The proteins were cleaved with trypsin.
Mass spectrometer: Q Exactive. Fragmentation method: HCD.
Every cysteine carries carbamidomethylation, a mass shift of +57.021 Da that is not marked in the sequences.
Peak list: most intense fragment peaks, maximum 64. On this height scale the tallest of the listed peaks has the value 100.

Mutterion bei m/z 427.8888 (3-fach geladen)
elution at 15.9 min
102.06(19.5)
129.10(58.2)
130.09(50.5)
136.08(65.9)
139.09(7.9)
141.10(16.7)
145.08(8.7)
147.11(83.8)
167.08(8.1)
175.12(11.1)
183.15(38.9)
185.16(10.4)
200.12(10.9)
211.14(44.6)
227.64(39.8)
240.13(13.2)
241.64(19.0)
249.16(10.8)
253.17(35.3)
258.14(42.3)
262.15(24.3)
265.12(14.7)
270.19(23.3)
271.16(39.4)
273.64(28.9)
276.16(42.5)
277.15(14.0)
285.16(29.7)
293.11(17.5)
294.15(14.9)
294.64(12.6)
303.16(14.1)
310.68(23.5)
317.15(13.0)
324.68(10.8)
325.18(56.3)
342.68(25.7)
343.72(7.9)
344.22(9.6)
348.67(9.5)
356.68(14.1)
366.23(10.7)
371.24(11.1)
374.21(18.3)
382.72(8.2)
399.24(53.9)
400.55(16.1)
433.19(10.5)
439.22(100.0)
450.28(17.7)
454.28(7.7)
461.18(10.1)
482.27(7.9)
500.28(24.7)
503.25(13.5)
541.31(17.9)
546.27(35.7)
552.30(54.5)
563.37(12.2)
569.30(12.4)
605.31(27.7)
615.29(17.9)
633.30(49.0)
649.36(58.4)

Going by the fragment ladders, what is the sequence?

The precursor's neutral mass is 1280.645 Da, given m/z 427.8888 and charge 3+.

The y-ion series, read from the C-terminus, with a start of 19.018 (water plus a proton):
y1 147.11: +128.09 = K
y2 276.16: +129.05 = E
y3 439.22: +163.06 = Y
y4 552.30: +113.08 = L/I
y5 649.36: +97.06 = P
Taking the last y ion from MH+ leaves 632.29 = an unread stretch

The b ions, taken from the N-terminus, build up from a proton (1.007):
b2 270.19: +269.18 = possibly L/I + R
b3 399.24: +129.05 = E
b4 546.27: +147.03 = M(+15.99)
b5 633.30: +87.03 = S

The steps fix <269.18>EM[Oxidation]SPLYEK, where a mass stands for residues that they leave open. L stands for leucine or isoleucine, which have the same mass.

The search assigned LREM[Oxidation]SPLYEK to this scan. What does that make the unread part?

Gap 269.18 -> LR (269.185)
Its calculated mass is 1280.643 Da, and the precursor gives 1280.645.

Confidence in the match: 0.99
Marked peaks: 102.06: immonium E | 129.10: y1-H2O | 130.09: y1-NH3 | 136.08: immonium Y | 147.11: y1 | 183.15: PL-CO internal | 200.12: b3 2+ | 211.14: PL internal | 249.16: LY-CO internal | 253.17: b2-NH3 | 258.14: y2-H2O | 265.12: YE-CO internal | 270.19: b2 | 273.64: b4 2+ | 276.16: y2 | 277.15: LY internal | 293.11: YE internal | 317.15: b5 2+ | 325.18: y5 2+ | 356.68: b6-H2O 2+ | 371.24: a3 | 374.21: PLY internal | 399.24: b3 | 433.19: REM[Oxidation] internal | 439.22: y3 | 482.27: b4-CH4SO | 503.25: PLYE internal | 546.27: b4 | 552.30: y4 | 569.30: b5-CH4SO | 605.31: a5 | 615.29: b5-H2O | 633.30: b5 | 649.36: y5